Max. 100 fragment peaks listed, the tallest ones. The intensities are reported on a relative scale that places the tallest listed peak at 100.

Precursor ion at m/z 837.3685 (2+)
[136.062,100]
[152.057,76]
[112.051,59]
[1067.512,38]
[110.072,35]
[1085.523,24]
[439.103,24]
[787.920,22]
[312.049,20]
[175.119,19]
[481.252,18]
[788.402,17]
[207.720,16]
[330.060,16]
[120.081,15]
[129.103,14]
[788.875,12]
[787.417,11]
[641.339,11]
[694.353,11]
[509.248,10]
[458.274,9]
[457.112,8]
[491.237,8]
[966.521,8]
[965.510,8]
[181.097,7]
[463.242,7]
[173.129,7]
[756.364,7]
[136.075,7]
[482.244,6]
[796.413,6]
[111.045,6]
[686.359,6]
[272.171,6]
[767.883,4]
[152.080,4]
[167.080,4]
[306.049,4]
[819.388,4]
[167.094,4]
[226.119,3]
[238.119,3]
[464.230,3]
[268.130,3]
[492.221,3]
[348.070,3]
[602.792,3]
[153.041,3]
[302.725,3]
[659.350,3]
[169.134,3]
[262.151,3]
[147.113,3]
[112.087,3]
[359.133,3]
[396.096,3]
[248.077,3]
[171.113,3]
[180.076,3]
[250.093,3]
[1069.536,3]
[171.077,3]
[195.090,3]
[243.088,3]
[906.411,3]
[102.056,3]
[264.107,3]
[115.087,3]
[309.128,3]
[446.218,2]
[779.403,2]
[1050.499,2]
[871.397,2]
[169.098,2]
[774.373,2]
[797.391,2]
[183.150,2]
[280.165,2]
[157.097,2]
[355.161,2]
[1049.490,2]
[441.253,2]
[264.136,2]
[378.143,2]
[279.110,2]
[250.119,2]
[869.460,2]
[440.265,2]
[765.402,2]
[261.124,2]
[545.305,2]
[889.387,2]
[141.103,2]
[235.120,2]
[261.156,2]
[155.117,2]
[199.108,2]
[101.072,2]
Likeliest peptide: SINGHPVDDNS(+79.97)PVSR
Confidence: highly likely, 90%
Next best: S(+79.97)INGHPVDDNSPVSR (less likely, 5%)
The doubt is over which residue is modified.
Modifications: phosphorylation on S11 | Taxon: Neurospora crassa | Residues the ladder does not order: S1-H5, P6-S11, P12-V13
Annotation (first sequence):
ion	m/z
Imm-H	110.072
Imm-R-NH3	112.087
a2	173.129
y1	175.119
y2	262.151
b4-NH3	355.161
y4-H2O	440.265
y4-NH3	441.253
y4	458.274
a5	481.252
b5-H2O	491.237
b5-NH3	492.221
b5	509.248
y11-H3PO4^2+	602.792
y6-H3PO4	641.339
y7-H3PO4	756.364
y8-H3PO4	871.397
y10-H3PO4	1067.512

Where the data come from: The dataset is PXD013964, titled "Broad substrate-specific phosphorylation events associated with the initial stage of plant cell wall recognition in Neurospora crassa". The sample was prepared from Neurospora crassa. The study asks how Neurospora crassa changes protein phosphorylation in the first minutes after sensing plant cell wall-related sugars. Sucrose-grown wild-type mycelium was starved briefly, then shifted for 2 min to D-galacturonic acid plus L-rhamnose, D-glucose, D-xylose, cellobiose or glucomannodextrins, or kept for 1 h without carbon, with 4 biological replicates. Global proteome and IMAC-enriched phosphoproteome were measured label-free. Experimental condition: strain: FGSC 2489; genotype: wild type; medium: Vogel's salts, pre-grown on 2% sucrose; treatment: D-galacturonic acid + L-rhamnose; dose: 1 mM each; time: 2 minute; extract: IMAC phosphopeptide enrichment. The sample was digested using trypsin. Instrument used: Q Exactive.